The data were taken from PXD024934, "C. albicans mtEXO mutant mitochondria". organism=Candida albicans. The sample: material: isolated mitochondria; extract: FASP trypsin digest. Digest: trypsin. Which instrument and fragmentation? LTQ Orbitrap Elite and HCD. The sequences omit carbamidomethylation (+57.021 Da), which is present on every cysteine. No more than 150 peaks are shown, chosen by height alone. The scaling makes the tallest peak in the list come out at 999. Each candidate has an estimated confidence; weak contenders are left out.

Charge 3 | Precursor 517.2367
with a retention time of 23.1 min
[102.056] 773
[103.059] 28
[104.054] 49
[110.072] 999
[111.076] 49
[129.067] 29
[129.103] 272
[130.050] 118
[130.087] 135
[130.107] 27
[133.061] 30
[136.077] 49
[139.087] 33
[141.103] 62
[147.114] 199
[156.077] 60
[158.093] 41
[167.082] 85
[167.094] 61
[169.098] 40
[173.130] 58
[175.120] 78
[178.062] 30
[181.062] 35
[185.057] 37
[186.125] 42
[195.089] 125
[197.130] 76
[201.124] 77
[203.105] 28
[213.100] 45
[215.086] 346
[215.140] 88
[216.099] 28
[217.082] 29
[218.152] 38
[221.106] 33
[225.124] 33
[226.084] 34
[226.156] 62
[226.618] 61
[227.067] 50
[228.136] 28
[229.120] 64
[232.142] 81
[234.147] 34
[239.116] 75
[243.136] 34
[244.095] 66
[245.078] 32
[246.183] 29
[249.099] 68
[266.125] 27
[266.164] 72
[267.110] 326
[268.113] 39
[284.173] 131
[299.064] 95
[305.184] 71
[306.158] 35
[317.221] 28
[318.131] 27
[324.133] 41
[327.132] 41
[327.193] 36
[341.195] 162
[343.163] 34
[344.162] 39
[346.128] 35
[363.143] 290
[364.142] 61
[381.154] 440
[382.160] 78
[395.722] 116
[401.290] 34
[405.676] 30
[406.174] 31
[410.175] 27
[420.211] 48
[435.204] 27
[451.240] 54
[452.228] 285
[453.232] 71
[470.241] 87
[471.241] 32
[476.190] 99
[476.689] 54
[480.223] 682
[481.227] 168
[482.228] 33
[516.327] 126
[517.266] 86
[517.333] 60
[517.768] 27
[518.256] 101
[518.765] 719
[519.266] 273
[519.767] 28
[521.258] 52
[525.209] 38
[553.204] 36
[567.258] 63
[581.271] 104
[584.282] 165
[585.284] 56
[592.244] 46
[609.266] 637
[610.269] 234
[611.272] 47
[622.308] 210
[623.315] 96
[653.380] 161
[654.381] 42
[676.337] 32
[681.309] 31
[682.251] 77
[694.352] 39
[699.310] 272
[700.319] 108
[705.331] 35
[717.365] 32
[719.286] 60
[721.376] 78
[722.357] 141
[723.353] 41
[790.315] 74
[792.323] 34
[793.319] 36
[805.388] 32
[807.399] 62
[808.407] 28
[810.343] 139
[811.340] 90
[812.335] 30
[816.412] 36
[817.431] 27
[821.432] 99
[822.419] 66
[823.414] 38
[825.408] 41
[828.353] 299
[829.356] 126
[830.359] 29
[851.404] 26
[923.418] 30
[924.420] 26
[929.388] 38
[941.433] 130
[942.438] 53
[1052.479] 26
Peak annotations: immonium E 102.06, immonium E isotope 103.06, immonium H 110.07, immonium H isotope 111.08, y1-H2O 129.10, y1-NH3 130.09, y1-H2O isotope 130.11, y1 147.11, int GH-CO 167.09, int GH 195.09, int VE-CO 201.12, int EL-CO 215.14, int EN-CO 216.10, int ED-CO 217.08, int EL-H2O 225.12, int EN-H2O 226.08, y4-H2O^2 226.62, int ED-H2O 227.07, int VE 229.12, a2 239.12, int EL 243.14, int EN 244.10, int ED 245.08, b2-H2O 249.10, y2-H2O 266.16, b2 267.11, b2 isotope 268.11, y2 284.17, int EGH 324.13, y3 341.20, int ENV 343.16, b3-H2O 363.14, b3 381.15, b3 isotope 382.16, y7-H2O^2 405.68, y7-H2O^2 isotope 406.17, y4-H2O 452.23, y4-H2O isotope 453.23, y4 470.24, y4 isotope 471.24, b4 480.22, b4 isotope 481.23, b4 2nd isotope 482.23, y5-NH3 567.26, a5 581.27, y5 584.28, y5 isotope 585.28, b5-NH3 592.24, b5 609.27, b5 isotope 610.27, b5 2nd isotope 611.27, a6 694.35, y6 699.31, y6 isotope 700.32, b6-NH3 705.33, b6 722.36, y7-H2O 810.34, y7-H2O isotope 811.34, y7 828.35, y7 isotope 829.36, y7 2nd isotope 830.36, y8 941.43, y8 isotope 942.44, y9-H2O 1052.48
What it could be:
* HENVELEDNEGHK (prob. 99%)
PTMs: none
Elemental formula: C63H96N20O26
Theoretical neutral mass: 1548.6805 Da
Explained intensity: 62%
Backbone bonds with an ion: 11 of 12
Measured neutral mass: 1548.688 Da
Order taken from the database: H1-E2
Apparently also in the isolation window: APKPNDTTVTTDSAK [z=3] - b2 169.10, y2 218.15, y3 305.18, y4 420.21, y5 521.26, y6 622.31, b6 623.32, y7 721.38